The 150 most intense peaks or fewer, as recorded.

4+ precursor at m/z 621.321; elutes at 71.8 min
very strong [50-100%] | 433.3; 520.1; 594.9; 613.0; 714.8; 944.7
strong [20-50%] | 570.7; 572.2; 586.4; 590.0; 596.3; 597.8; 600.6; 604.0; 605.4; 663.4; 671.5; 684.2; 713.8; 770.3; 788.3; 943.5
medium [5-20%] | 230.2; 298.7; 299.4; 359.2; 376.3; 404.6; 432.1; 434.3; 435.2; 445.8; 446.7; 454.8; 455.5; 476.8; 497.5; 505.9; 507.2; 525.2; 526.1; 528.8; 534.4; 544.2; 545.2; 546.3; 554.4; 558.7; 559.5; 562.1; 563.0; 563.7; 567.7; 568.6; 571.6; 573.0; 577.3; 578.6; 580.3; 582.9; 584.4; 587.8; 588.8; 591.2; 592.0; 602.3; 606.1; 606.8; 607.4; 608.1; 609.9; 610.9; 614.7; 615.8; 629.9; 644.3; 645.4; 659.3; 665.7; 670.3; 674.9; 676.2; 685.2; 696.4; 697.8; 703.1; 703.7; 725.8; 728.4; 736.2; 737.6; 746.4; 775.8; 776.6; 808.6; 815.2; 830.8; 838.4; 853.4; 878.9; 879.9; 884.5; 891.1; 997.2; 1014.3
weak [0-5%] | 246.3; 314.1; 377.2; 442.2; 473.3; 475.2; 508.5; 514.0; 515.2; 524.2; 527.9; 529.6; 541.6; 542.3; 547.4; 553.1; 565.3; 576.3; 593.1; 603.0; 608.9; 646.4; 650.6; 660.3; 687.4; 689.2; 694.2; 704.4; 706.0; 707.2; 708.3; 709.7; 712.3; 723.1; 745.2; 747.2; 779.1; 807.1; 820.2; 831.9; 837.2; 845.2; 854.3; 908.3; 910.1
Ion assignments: 376.3 -> y1 +K[TMT6plex], 433.3 -> y2 +G, 596.3 -> y3 +Y, 505.9 -> y6^2 +REE, 670.3 -> y9^2 +SIE, 713.8 -> y10^2 +S, 644.3 -> b4, 572.2 -> b8^2, 943.5 -> b14^2, 377.2 -> y1 13C, 434.3 -> y2 13C
Assignment: [TMT6plex]-QGTQYTFSSIEREEYGK[TMT6plex] at M+1
Est. probability: 45%
Runners-up: [TMT6plex]-Q[Deamidated]GTQYTFSSIEREEYGK[TMT6plex] (confidence 30%); [TMT6plex]-QGTQ[Deamidated]YTFSSIEREEYGK[TMT6plex] (confidence 15%)

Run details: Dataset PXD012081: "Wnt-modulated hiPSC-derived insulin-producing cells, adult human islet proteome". Sample species: Homo sapiens. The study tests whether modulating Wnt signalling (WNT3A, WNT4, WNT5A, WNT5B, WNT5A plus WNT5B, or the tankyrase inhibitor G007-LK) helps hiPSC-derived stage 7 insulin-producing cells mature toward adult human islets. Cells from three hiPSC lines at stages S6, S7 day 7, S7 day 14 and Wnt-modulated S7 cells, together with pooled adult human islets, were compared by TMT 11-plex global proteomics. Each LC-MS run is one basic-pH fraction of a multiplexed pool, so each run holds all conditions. Sample conditions: run type: fraction series; material: hiPSC-derived pancreatic endocrine cells and adult pancreatic islets (mixed in TMT pool); extract: basic pH reversed-phase peptide fraction. Enzyme used for proteolysis: trypsin. Spectra were recorded on Orbitrap Fusion using CID fragmentation. Fragments were measured at unit resolution, so match them within 0.5 m/z.